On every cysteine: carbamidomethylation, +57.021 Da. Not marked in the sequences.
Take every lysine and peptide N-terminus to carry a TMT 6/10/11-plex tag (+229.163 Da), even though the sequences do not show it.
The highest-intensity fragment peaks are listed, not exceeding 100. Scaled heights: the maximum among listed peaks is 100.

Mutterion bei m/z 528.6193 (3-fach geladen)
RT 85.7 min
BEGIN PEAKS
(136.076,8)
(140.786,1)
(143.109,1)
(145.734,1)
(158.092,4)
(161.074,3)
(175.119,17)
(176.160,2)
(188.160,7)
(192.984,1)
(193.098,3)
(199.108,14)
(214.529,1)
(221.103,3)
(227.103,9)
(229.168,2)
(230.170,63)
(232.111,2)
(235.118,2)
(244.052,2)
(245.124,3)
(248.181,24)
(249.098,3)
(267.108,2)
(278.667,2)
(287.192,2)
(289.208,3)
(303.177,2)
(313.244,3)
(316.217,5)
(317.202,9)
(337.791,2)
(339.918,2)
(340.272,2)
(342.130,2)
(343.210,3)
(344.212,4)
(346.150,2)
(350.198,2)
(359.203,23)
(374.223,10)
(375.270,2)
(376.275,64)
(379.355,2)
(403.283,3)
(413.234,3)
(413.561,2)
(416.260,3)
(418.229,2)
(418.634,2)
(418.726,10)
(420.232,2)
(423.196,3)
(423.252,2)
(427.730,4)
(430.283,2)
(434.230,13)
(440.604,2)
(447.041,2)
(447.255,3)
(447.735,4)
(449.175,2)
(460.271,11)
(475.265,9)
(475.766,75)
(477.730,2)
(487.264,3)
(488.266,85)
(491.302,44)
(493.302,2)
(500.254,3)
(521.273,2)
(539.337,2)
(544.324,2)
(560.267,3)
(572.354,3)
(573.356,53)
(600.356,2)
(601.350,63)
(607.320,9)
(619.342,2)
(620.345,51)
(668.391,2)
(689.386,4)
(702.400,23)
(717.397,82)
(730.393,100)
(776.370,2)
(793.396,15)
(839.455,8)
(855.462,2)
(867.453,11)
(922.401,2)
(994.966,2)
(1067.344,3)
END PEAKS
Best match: SGNIEHPEDK
Assignment confidence: confident, 99%
Modifications: only the fixed ones
Elemental formula: C62[13C]8H112N16[15N]2O23
Theoretical neutral mass: 1582.8357 Da
Share of listed intensity explained: 71%
Backbone bonds with an ion: 9 of 9
Protein match: Alpha-1,3-mannosyl-glycoprotein 4-beta-N-acetylglucosaminyltransferase B (MGAT4B, Q9UQ53)
Taxon: Homo sapiens
Measured neutral mass: 1582.836 Da
Order taken from the database: none
Assigned peaks:
199.108  PE-CO internal
227.103  PE internal
230.170  cleaved tag
235.118  HP internal
249.098  EH-H2O internal
267.108  EH internal
289.208  a1
317.202  b1
342.130  PED internal
350.198  y4-H2O(2+)
359.203  y4(2+)
374.223  b2
376.275  y1
418.726  y5-H2O(2+)
427.730  y5(2+)
434.230  b6(2+)
460.271  a3
488.266  b3
491.302  y2
573.356  a4
601.350  b4
620.345  y3
702.400  a5
717.397  y4
730.393  b5
839.455  a6
867.453  b6

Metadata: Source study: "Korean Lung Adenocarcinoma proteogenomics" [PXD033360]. Organism: Homo sapiens. Conditions of this sample: material: lung tissue; clinical group: never-smoker lung adenocarcinoma without EGFR or ALK alteration; extract: tryptic peptides, high-pH reversed-phase fraction, global proteome; fraction: 16. Protease used: trypsin. How were the spectra acquired? On Q Exactive, using HCD.